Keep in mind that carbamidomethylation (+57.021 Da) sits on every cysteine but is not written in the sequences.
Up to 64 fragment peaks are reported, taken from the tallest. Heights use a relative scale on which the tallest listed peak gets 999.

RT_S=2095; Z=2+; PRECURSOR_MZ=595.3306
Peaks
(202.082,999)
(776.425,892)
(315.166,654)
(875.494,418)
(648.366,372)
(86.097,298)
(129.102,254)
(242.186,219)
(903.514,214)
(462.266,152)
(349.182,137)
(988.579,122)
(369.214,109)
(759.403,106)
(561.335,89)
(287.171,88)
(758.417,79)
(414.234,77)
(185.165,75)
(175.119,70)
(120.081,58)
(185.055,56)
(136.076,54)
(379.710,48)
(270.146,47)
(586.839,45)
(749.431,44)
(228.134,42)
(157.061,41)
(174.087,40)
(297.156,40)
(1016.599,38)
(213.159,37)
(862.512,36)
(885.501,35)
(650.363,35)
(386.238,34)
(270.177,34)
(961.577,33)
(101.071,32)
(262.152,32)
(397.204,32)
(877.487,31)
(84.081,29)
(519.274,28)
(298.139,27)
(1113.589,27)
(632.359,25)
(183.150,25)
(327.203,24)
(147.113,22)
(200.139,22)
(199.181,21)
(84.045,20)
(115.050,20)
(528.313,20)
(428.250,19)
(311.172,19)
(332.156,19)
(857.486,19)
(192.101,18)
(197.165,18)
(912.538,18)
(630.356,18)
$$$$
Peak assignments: b2 = 202.082, y7 = 776.425, b3 = 315.166, y8 = 875.494, y6 = 648.366, immonium L/I = 86.097, y4 = 462.266, y3 = 349.182, y9 = 988.579, y7-NH3 = 759.403, y5 = 561.335, a3 = 287.171, y7-H2O = 758.417, b4 = 414.234, internal-LV-CO = 185.165, y1 = 175.119, b2-NH3 = 185.055, y7-H2O^2 = 379.710, internal-NL = 228.134, a2 = 174.087, b3-H2O = 297.156, internal-LV = 213.159, a4 = 386.238, immonium Q = 101.071, y2 = 262.152, b4-NH3 = 397.204, b3-NH3 = 298.139, internal-NLV = 327.203, internal-NL-CO = 200.139, immonium Q-NH3 = 84.045, internal-LVQS = 428.250, y3-NH3 = 332.156, y8-H2O = 857.486, y6-H2O = 630.356
Best hit: SNLVQSVLSSR
How sure: 0.99
Alternative assignments: none
Elemental formula: C49H88N16O18
Calculated monoisotopic mass: 1188.6463 Da
Precursor mass error: +0.3 ppm
Taxon: Homo sapiens
Order not shown by the fragments: S1-N2

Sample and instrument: The sample comes from Homo sapiens. The sample: run type: fraction series; strain: Hep3B; material: cells; health: hepatocellular carcinoma; method: Q Exactive, data-dependent LC-MS/MS; fraction: fraction 14. The data were collected using HCD fragmentation.